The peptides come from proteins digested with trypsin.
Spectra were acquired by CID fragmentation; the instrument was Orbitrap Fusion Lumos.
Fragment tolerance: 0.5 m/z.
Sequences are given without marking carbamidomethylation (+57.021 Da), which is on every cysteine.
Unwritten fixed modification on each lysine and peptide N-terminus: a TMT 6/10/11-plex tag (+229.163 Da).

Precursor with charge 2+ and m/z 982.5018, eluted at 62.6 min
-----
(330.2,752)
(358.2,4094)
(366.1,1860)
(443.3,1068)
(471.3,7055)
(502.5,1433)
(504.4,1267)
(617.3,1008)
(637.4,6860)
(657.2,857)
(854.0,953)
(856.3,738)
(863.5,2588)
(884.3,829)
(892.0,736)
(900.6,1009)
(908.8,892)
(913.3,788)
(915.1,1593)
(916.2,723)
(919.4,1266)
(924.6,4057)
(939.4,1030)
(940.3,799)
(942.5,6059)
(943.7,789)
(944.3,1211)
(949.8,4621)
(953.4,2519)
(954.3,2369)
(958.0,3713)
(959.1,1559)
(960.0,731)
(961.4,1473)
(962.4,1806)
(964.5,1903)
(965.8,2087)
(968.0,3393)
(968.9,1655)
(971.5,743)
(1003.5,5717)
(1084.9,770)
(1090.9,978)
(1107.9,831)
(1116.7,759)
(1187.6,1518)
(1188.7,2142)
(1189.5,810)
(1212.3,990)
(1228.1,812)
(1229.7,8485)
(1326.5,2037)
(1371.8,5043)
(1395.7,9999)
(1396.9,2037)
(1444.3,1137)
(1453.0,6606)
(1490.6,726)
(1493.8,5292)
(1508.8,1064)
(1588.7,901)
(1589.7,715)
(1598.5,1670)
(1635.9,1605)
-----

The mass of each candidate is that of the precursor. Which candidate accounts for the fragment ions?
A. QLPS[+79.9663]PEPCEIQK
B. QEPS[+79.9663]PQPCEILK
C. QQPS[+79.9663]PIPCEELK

Answer: A (QLPS[+79.9663]PEPCEIQK).

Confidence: 99%
Interpreted peaks: a1 (330.2), b1 (358.2), a2 (443.3), b2 (471.3), y6^2 (502.5), y2 (504.4), y3 (617.3), b4-H3PO4 (637.4), b6-H3PO4 (863.5), b6 (961.4), y6 (1003.5), y8 (1229.7), y10-H3PO4 (1395.7), y10-H3PO4 M+1 (1396.9), b11-H3PO4 (1490.6), y10 (1493.8), y11-H3PO4 (1508.8), b11 (1588.7)